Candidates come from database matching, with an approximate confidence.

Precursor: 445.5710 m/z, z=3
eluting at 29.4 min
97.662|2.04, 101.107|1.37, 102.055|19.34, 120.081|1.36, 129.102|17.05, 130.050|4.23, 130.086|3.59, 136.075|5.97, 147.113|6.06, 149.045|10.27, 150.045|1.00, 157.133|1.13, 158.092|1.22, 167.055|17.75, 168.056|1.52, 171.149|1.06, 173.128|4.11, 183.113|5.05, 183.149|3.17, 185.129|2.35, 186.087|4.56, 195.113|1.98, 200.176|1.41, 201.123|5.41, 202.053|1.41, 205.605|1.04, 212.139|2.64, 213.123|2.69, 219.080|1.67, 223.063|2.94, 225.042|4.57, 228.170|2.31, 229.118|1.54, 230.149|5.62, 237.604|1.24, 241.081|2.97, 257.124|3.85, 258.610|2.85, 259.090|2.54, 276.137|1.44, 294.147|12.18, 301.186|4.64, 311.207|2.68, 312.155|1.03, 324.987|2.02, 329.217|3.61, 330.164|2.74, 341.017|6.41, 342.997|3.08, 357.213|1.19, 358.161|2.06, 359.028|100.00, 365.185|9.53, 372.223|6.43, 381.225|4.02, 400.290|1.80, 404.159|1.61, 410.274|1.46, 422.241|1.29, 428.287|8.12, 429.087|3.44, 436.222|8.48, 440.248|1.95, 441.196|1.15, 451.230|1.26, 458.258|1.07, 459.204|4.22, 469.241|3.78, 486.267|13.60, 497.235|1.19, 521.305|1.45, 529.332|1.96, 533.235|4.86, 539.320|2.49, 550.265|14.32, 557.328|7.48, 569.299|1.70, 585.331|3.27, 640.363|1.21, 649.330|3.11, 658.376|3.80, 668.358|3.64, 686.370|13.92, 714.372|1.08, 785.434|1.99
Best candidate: KVTVEEVNAAM[+15.9949]K (prob. 99%)
Modified residues: oxidation on M11
Elemental formula: C56H99N15O20S
Order taken from the database: K1-V2
Annotated peaks: 101.107 [a1+]; 102.055 [imm E]; 129.102 [y1-H2O+]; 130.086 [y1-NH3+]; 147.113 [y1+]; 200.176 [a2+]; 228.170 [b2+]; 230.149 [y2-CH4SO+]; 257.124 [internal NAA]; 276.137 [y2-H2O+]; 294.147 [y2+]; 301.186 [y3-CH4SO+]; 311.207 [b3-H2O+]; 312.155 [internal TVE-H2O]; 329.217 [b3+]; 330.164 [internal TVE]; 358.161 [internal VEE]; 365.185 [y3+]; 372.223 [y4-CH4SO+]; 400.290 [a4+]; 404.159 [internal NAAM[+15.9949]]; 410.274 [b4-H2O+]; 428.287 [b4+]; 436.222 [y4+]; 459.204 [internal TVEE]; 486.267 [y5-CH4SO+]; 529.332 [a5+]; 533.235 [y5-NH3+]; 539.320 [b5-H2O+]; 550.265 [y5+]; 557.328 [b5+]; 585.331 [y6-CH4SO+]; 649.330 [y6+]; 658.376 [a6+]; 668.358 [b6-H2O+]; 686.370 [b6+]; 714.372 [y7-CH4SO+]; 785.434 [b7+]

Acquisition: The sample was digested using trypsin. Instrument: Q Exactive Plus; fragmentation: HCD.